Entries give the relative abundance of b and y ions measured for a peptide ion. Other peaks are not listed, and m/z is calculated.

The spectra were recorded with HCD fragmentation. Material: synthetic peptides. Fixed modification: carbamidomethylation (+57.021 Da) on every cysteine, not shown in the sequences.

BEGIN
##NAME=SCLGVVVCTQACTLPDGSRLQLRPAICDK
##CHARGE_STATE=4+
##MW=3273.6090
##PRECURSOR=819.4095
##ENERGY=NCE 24
      m/z Abundance       ion
-----------------------------
  248.070       579        b2
  361.154       158        b3
  418.175       263        b4
  517.244       315        b5
  616.312       210        b6
  700.694       105     y18^3
  715.381        53        b7
  757.417       105     y13^2
  767.060       105     y20^3
  800.742       158     y21^3
  854.086       473     y22^3
  863.457       210     y15^2
  887.109       683     y23^3
  920.131       999     y24^3
  953.154       105     y25^3
  972.161       579     y26^3
 1009.856       263     y27^3
 1050.538       158     y18^2
 1086.057       105     y19^2
 1150.086       105     y20^2
 1200.610       158     y21^2
 1280.625       158     y22^2
 1330.159       105     y23^2
END

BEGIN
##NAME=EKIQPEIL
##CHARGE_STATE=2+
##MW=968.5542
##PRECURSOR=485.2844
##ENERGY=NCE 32
      m/z Abundance       ion
-----------------------------
  132.102       999        y1
  245.186       480        y2
  258.145       140        b2
  298.674        30      b5^2
  363.195        50      b6^2
  371.229       250        b3
  374.229        20        y3
  471.281       440        y4
  499.287       370        b4
  596.340       110        b5
  725.383       679        b6
  838.467       180        b7
END

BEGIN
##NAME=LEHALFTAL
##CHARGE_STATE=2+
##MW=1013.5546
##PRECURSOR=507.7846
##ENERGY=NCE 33
      m/z Abundance       ion
-----------------------------
  132.102       999        y1
  203.139       519        y2
  243.134        30        b2
  304.187        80        y3
  380.193       350        b3
  406.719        40      b7^2
  442.237        20      b8^2
  451.230       699        b4
  564.314       579        b5
  711.382       350        b6
  812.430       260        b7
  883.467       140        b8
END